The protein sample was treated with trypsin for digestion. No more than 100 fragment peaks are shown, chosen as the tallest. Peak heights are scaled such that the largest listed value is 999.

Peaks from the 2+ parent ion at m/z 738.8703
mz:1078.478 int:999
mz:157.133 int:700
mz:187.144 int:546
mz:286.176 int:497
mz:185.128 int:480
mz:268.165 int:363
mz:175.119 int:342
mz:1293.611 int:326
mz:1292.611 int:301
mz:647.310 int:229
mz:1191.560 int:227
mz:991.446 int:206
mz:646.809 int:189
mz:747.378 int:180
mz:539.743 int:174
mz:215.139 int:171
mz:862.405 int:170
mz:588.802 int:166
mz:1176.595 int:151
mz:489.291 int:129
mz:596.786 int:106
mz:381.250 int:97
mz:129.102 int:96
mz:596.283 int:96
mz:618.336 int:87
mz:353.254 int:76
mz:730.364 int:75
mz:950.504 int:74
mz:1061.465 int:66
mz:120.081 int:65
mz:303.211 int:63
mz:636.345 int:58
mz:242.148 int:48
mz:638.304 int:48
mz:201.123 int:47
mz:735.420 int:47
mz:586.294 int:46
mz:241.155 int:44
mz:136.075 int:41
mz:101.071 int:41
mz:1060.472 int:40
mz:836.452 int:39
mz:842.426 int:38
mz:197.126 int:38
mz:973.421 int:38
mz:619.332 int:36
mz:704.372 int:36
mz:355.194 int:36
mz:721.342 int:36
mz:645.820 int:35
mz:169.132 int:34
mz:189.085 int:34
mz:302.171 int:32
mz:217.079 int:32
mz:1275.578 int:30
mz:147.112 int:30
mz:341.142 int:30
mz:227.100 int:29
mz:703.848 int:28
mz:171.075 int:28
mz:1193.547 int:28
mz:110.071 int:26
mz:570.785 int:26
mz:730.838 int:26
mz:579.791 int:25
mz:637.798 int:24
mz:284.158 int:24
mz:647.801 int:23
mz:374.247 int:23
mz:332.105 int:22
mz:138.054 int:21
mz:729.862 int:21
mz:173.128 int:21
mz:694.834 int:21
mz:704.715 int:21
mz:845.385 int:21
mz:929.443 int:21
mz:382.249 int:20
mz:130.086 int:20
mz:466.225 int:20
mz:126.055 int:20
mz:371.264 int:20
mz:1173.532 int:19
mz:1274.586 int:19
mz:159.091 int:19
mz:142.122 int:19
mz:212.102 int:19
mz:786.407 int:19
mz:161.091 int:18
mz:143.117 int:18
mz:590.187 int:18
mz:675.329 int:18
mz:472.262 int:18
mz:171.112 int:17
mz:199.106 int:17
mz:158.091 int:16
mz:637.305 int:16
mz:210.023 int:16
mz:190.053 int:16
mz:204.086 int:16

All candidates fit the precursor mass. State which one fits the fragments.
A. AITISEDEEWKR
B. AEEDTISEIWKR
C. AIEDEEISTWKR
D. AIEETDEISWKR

(A)
Ion types: b and y; matched: 16 for A, 3 for B, 6 for C and 6 for D.

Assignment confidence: almost certain
Peaks accounted for:
- y(1)+, 175.12
- y(2)+, 303.21
- y(3)+, 489.29
- y(4)+, 618.34
- y(5)+, 747.38
- y(6)+, 862.41
- y(7)+, 991.45
- y(8)+, 1078.48
- y(8)++, 539.74
- y(9)+, 1191.56
- y(9)++, 596.28
- y(10)+, 1292.61
- y(10)++, 646.81
- b(2)+, 185.13
- b(3)+, 286.18
- b(7)+, 730.36
- y(1)-NH3+, 158.09
- y(3)-NH3+, 472.26
- y(6)-NH3+, 845.39
- y(8)-H2O+, 1060.47
- y(10)-NH3+, 1275.58
- y(10)-H2O++, 637.80
- y(11)-NH3++, 694.83
- b(3)-H2O+, 268.17
- b(4)-H2O+, 381.25
- a(2)+, 157.13
- prec-H2O++, 729.86
- internal IS-CO, 173.13
- internal IT-CO, 187.14
- internal IT-H2O, 197.13
- internal IS, 201.12
- internal IT, 215.14
- internal TIS-H2O, 284.16
- internal TIS, 302.17
- Imm-W, 159.09
- y(9)++ M+1, 596.79
- y(10)++ M+1, 647.31
- y(10)+ M+1, 1293.61